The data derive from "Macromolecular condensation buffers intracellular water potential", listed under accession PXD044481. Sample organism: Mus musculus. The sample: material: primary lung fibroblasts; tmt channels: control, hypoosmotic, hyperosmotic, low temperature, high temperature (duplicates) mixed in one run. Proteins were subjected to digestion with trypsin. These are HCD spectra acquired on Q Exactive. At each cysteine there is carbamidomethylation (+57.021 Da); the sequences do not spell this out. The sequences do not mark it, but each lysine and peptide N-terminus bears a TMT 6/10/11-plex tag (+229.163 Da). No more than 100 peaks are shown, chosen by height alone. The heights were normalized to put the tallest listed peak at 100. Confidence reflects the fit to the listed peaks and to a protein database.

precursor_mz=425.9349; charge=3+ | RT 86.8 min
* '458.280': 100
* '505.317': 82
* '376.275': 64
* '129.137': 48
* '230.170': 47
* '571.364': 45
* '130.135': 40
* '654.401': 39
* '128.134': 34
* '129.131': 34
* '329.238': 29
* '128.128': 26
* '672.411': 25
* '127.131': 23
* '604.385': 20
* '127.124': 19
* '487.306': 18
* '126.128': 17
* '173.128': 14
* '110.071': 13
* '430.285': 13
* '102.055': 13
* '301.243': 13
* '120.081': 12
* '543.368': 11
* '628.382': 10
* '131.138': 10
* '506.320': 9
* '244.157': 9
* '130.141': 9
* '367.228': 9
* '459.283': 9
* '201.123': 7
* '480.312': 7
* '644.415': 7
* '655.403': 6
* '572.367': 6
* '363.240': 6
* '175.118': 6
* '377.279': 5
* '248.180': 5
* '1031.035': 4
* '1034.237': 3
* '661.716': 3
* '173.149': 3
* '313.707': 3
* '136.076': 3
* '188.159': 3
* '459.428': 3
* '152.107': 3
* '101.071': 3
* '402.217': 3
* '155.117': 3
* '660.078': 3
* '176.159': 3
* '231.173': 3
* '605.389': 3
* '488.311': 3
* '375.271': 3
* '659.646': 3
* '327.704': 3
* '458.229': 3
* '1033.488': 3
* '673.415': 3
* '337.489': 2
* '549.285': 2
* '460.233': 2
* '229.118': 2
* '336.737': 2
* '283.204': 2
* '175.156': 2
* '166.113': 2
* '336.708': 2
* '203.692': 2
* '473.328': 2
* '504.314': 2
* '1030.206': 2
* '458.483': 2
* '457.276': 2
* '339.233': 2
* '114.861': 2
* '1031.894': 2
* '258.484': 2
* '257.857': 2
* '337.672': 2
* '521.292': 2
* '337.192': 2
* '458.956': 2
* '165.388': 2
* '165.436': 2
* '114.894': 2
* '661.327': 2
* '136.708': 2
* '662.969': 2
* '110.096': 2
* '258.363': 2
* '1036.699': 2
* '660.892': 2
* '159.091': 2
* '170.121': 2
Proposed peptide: VELTVEK [medium]; or VEITVEK [very low]
These differ only by I and L, which have the same mass.
Observed mass: 1274.783 Da
Fragment annotation for the leading candidate:
* 376.275 = y1
* 505.317 = y2
* 604.385 = y3
* 329.238 = b1
* 458.280 = b2
* 571.364 = b3
* 672.411 = b4
* 487.306 = y2-H2O
* 244.157 = y2-H2O^2
* 654.401 = b4-H2O
* 301.243 = a1
* 430.285 = a2
* 543.368 = a3
* 644.415 = a4
* 173.128 = int TV-CO
* 201.123 = int TV
* 229.118 = int VE
* 102.055 = imm. E
* 230.170 = cleaved tag
* 126.128 = reporter
* 127.124 = reporter
* 127.131 = reporter
* 128.128 = reporter
* 128.134 = reporter
* 129.131 = reporter
* 129.137 = reporter
* 130.135 = reporter
* 130.141 = reporter
* 131.138 = reporter
* 231.173 = cleaved tag iso1
* 377.279 = y1 iso1
* 459.283 = b2 iso1
* 488.311 = y2-H2O iso1
* 506.320 = y2 iso1
* 572.367 = b3 iso1
* 605.389 = y3 iso1
* 655.403 = b4-H2O iso1
* 673.415 = b4 iso1